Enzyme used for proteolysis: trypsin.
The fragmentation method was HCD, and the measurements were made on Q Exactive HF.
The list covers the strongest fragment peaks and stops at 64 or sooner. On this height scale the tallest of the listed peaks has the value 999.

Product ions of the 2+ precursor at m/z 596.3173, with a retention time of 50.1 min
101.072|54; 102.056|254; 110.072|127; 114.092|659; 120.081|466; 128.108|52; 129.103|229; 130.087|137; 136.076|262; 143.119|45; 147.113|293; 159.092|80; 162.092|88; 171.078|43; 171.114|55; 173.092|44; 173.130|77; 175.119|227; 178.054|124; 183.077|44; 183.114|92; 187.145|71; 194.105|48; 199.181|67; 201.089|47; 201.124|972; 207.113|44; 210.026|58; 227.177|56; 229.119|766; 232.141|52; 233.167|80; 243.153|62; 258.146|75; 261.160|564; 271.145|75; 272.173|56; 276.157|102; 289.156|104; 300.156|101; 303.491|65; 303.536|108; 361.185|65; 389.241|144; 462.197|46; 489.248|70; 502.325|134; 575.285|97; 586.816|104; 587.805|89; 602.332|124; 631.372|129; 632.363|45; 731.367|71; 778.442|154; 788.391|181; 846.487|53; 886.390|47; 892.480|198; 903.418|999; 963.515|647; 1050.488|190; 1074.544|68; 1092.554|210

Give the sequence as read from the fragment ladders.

The precursor ion (m/z 596.3173, charge 2+) has a neutral mass of 1190.620 Da.

From a start of water plus a proton (19.018), the y ions read from the C-terminal end:
y1 147.113: +128.095 = K
y2 276.157: +129.044 = E
y3 389.241: +113.084 = L/I
y4 502.325: +113.084 = L/I
y5 631.372: +129.047 = E
y6 778.442: +147.070 = F
y7 892.480: +114.038 = N
y8 963.515: +71.035 = A
y9 1092.554: +129.039 = E
From the last y ion up to MH+: 99.07 = V

Take a proton (1.007) as the start and read the b series from the N-terminus:
b2 229.119: +228.112 = a gap, perhaps D + L/I, or E + V, or M + P
b3 300.156: +71.037 = A

The matched peptide is VEANFELLEK, calculated mass 1190.618 Da. Telling L from I takes more than these masses.

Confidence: firm, 99%
Peaks accounted for:
102.056,E immonium
120.081,F immonium
129.103,y1-H2O
130.087,y1-NH3
147.113,y1
173.092,internal EA-CO
183.077,internal EA-H2O
199.181,internal LL-CO
201.089,internal EA
201.124,a2
227.177,internal LL
229.119,b2
258.146,y2-H2O
276.157,y2
300.156,b3
389.241,y3
462.197,internal EANF
502.325,y4
587.805,precursor-NH3++
631.372,y5
778.442,y6
892.480,y7
963.515,y8
1074.544,y9-H2O
1092.554,y9